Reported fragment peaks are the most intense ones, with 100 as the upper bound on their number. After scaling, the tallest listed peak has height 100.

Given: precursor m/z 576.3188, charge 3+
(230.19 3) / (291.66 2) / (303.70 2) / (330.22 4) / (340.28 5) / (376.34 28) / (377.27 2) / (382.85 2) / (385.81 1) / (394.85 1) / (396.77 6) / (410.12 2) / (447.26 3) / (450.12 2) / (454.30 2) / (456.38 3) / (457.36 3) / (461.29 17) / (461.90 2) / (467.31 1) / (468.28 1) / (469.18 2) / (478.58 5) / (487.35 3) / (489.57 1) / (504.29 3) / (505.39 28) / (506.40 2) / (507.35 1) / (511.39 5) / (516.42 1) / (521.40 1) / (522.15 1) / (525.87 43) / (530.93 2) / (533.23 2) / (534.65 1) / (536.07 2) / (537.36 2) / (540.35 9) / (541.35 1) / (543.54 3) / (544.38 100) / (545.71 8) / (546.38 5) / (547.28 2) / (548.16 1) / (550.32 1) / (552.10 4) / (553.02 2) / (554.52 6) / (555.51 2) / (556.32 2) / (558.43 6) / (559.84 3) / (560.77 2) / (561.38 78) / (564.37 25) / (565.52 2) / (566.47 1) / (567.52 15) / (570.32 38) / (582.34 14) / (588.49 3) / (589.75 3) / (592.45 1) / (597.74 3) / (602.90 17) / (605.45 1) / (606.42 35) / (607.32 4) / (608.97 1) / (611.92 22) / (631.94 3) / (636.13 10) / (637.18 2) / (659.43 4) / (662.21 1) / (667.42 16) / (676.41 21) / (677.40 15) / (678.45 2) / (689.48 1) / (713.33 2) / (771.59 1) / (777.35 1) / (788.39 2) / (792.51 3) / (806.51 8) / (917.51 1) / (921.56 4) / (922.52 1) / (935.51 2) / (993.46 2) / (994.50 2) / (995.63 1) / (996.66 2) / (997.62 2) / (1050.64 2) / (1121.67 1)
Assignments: 561.38 -> b9 2+, 525.87 -> b8 2+, 570.32 -> precursor-H2O 3+, 606.42 -> y3, 505.39 -> y2, 376.34 -> y1, 564.37 -> b4-H2O or y8-H2O 2+, 611.92 -> b10 2+, 676.41 -> b11 2+, 602.90 -> b10-H2O 2+, 461.29 -> b7 2+, 667.42 -> b11-H2O 2+, 677.40 -> y4, 582.34 -> b4, 806.51 -> y5, 396.77 -> b6 2+, 340.28 -> b5 2+, 511.39 -> b3, 607.32 -> y3 isotope, 659.43 -> y4-H2O, 921.56 -> b7, 792.51 -> b6, 487.35 -> y2-H2O, 588.49 -> y3-H2O, 303.70 -> y3 2+, 935.51 -> y6, 454.30 -> b2, 1050.64 -> b8, 377.27 -> y1 isotope, 506.40 -> y2 isotope, 678.45 -> y4 isotope, 922.52 -> b7 isotope
Sequence: (tmt)-SHGAPLEEATEK(tmt)
Confidence in the match: 99%
Modifications: a TMT 6/10/11-plex tag on the N-terminus and a TMT 6/10/11-plex tag on K12 | Mass error: +2.5 ppm | Intensity explained: 62% | Bonds covered: 10 of 11 | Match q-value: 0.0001 | Order not shown by the fragments: S1-H2

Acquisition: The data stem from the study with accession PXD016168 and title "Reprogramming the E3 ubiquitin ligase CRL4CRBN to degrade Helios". Organism of origin: Homo sapiens. Sample details: run type: fraction series; strain: Jurkat; material: cells; health: T-cell acute lymphoblastic leukemia cell line; time: 4 hours; tmt channels: vehicle (DMSO) x3, ALV1 1 µM, ALV2 1 µM; fraction: 8. The digestion used trypsin. Data were collected with CID fragmentation on Orbitrap Fusion Lumos. The fragment scans are low resolution (about ±0.5 m/z).